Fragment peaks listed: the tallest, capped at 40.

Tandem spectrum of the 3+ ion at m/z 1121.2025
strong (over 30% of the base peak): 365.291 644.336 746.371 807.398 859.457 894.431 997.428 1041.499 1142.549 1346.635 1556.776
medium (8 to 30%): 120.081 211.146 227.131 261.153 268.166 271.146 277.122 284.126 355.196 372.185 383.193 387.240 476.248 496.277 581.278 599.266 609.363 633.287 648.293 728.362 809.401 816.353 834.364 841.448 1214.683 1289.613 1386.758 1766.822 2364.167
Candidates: no reliable match

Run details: The enzyme used for digestion was trypsin.